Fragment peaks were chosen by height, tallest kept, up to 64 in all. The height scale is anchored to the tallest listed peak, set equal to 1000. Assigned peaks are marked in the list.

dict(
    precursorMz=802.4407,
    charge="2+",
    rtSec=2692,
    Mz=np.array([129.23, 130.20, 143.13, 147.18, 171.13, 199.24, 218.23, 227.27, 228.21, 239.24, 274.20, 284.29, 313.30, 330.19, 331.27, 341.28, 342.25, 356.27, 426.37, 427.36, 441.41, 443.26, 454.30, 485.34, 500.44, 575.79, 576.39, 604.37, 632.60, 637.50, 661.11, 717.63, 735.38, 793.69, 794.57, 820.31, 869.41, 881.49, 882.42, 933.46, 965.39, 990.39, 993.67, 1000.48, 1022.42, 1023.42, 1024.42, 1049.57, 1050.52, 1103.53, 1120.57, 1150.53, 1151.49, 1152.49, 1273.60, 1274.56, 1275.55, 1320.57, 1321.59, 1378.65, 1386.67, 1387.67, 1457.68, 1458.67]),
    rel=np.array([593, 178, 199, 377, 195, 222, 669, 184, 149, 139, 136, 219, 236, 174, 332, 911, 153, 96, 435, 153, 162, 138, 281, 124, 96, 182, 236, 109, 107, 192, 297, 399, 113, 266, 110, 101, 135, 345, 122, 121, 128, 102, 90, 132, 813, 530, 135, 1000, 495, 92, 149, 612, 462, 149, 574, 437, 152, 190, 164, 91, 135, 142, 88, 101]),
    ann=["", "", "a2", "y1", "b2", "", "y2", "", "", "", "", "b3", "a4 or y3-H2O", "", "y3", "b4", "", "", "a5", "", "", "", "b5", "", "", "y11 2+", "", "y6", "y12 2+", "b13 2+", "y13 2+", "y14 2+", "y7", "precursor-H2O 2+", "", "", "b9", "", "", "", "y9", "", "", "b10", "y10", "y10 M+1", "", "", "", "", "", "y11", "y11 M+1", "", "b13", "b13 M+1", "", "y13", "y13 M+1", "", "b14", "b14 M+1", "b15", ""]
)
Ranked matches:
#1 GLLGIKGTEMSADIAK - 0.99
Modifications: none
Chemical formula: C69H122N18O23S
Monoisotopic mass: 1602.8651 Da
Bond coverage: 11 of 15
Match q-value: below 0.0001
Observed mass: 1602.867 Da

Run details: Cleaved with trypsin. Acquisition: HCD on Orbitrap Fusion. Fragments were measured at unit resolution, so match them within 0.5 m/z.